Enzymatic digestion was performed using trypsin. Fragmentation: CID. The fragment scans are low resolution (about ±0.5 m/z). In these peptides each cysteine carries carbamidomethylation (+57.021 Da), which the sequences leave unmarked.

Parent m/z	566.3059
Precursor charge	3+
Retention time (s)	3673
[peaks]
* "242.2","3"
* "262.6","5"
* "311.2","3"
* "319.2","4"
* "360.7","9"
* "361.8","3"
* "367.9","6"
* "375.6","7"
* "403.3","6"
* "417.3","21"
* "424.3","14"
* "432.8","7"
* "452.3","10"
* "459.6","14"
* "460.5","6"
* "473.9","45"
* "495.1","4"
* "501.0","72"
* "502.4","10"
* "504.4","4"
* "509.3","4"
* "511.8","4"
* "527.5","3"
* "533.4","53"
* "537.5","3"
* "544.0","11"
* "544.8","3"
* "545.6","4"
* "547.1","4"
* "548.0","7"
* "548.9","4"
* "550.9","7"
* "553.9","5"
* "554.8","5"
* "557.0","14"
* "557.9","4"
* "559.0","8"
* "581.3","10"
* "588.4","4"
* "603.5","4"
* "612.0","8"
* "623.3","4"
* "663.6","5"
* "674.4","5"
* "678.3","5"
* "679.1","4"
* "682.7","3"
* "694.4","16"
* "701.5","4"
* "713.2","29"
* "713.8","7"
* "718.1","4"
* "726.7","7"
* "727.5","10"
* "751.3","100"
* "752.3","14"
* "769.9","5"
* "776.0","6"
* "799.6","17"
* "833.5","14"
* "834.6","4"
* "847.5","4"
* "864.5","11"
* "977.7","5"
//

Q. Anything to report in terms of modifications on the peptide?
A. No.

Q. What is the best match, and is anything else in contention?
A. VPHRDDLIGLEAAYK
Match confidence: near certain

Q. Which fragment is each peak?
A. 452.3 y4; 581.3 y5; 694.4 y6; 864.5 y8; 432.8 y8++; 977.7 y9; 751.3 y13++; 501.0 y13+++; 799.6 y14++; 533.4 y14+++; 360.7 b6++; 833.5 b7; 417.3 b7++; 473.9 b8++; 502.4 b9++; 559.0 b10++; 776.0 b14++; 834.6 b7 isotope

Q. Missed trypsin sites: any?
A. 1 in total, after R4.

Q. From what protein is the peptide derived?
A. UDP-N-acetylmuramoyl-L-alanyl-D-glutamate--L-lysine ligase (murE, P65479), residues 471 to 485.

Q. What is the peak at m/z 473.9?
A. m/z 473.9 is assigned as b8++, that is, the first 8 residues (VPHRDDLI), charge 2+.